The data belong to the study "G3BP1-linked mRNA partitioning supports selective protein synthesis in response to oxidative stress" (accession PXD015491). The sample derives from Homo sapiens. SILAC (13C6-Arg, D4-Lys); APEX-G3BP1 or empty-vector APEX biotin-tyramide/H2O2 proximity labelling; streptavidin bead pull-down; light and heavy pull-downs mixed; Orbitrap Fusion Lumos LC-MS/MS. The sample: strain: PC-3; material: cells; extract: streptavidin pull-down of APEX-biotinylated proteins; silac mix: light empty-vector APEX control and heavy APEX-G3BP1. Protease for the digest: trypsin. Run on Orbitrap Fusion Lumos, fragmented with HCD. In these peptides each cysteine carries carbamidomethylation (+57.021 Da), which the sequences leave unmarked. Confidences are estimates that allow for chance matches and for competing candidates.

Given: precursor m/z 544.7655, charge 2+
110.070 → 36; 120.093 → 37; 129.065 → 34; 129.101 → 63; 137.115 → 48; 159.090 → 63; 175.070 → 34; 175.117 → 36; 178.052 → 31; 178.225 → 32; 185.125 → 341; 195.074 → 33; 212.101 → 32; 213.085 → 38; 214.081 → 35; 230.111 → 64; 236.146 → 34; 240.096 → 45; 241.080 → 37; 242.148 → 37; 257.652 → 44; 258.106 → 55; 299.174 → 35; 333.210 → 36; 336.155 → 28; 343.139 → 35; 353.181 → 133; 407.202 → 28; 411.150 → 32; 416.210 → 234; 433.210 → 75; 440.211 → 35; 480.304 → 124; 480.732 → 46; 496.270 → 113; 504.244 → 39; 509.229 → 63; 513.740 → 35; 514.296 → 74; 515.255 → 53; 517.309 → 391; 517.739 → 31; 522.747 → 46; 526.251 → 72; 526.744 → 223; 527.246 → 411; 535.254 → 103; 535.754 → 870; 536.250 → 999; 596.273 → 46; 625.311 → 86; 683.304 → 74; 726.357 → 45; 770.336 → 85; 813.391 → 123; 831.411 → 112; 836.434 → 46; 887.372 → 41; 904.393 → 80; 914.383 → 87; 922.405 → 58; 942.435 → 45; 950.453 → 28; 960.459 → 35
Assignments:
185.125  y1
514.296  y3
831.411  y6
416.210  y6++
960.459  y7
480.732  y7++
258.106  b2
904.393  b7
407.202  y6-H2O++
240.096  b2-H2O
241.080  b2-NH3
887.372  b7-NH3
230.111  a2
535.754  precursor-H2O++
536.250  precursor-NH3++
Candidates, best first:
1. QESTEYR[Label:13C(6)15N(4)]R[Label:13C(6)15N(4)] 95%
Elemental formula: C31[13C]12H69N7[15N]8O17
Calculated monoisotopic mass: 1087.5161 Da
Precursor mass error: +0.3 ppm
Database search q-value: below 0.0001
Protein's organism: Homo sapiens
Order taken from the database: S3-E5, Y6-R7